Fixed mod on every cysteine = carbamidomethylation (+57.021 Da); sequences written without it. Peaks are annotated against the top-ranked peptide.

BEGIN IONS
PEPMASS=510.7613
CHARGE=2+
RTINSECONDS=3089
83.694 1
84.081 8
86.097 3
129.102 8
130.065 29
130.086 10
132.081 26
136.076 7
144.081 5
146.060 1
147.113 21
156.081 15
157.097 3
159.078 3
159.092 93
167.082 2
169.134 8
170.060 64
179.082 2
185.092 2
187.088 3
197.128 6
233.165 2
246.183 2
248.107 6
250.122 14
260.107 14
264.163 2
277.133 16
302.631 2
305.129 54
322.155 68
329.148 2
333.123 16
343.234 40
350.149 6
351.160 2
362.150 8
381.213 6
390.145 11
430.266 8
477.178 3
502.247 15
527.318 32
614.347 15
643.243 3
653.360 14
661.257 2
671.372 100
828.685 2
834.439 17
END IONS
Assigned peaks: 147.113 is y1, 246.183 is y2, 343.234 is y3, 430.266 is y4, 527.318 is y5, 264.163 is y5 2+, 614.347 is y6, 671.372 is y7, 834.439 is y8, 350.149 is b2, 129.102 is y1-H2O, 130.086 is y1-NH3, 653.360 is y7-H2O, 322.155 is a2, 502.247 is p-NH3 2+, 157.097 is internal-SP-CO, 167.082 is internal-SP-H2O, 169.134 is internal-PV-CO, 185.092 is internal-SP, 197.128 is internal-PV, 329.148 is internal-GSPS, 381.213 is internal-PSPV, 84.081 is imm(K-NH3), 136.076 is imm(Y), 159.092 is imm(W)
Rank 1: WYGSPSPVK
Posterior probability: 0.99
Modifications: none
Chemical formula: C49H69N11O13
Calculated mass: 1019.5076 Da
Intensity explained: 62%
Bonds covered: 8 of 8
Measured neutral mass: 1019.508 Da

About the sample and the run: Sample conditions: organism: Helicobacter pylori. The protease used was trypsin.